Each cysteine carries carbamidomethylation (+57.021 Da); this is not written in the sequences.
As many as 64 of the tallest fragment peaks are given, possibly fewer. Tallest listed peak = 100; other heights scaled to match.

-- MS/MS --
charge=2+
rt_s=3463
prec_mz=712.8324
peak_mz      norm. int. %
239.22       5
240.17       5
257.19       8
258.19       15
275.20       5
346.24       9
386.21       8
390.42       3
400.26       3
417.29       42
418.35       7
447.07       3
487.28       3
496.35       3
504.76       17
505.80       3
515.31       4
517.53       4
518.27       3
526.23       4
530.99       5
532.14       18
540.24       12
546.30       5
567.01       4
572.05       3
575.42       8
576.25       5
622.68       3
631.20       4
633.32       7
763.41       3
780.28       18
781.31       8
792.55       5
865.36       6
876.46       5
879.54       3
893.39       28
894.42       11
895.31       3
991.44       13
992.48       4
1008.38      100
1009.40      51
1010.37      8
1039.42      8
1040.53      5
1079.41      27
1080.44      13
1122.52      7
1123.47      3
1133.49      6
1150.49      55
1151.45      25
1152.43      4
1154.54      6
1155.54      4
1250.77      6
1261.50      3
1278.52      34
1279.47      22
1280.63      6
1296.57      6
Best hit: NRDCSFLDAAQK (secure)
Mods: only the fixed ones
Chemical formula: C58H93N19O21S
Monoisotopic mass: 1423.6514 Da
Mass error: -0.8 ppm
Matched intensity: 85%
Cleavages seen: 10 of 11
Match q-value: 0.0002
Species: Bdellovibrio bacteriovorus
Stretches of unproven order: N1-R2
Fragment annotation:
  1008.38 b8
  1150.49 b10
  1009.40 b8 13C
  417.29 y4
  1278.52 b11
  893.39 b7
  1079.41 b9
  1151.45 b10 13C
  1279.47 b11 13C
  532.14 y5
  780.28 b6
  504.76 b8(2+)
  258.19 y2-NH3
  1080.44 b9 13C
  991.44 b8-NH3
  540.24 b9(2+)
  894.42 b7 13C
  346.24 y3
  1039.42 y9
  781.31 b6 13C
  257.19 y2-H2O
  386.21 b3
  633.32 b5
  1122.52 a10
  418.35 y4 13C
  1154.54 y10
  865.36 a7
  1133.49 b10-NH3
  546.30 b4
  1040.53 y9 13C
  275.20 y2
  792.55 y7
  992.48 b8-NH3 13C
  515.31 y5-NH3
  1155.54 y10 13C
  400.26 y4-NH3
  879.54 y8
  1261.50 b11-NH3
  518.27 a4

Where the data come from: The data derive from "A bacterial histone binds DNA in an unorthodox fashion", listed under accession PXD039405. Experimental condition: organism: Bdellovibrio bacteriovorus; material: cells; extract: sucrose gradient top fraction (soluble cytosolic proteins); method: LTQ Orbitrap Velos, CID, 120 min stepped gradient. Protein cleavage by trypsin. How were the ions fragmented? By CID. Fragment tolerance: 0.5 m/z.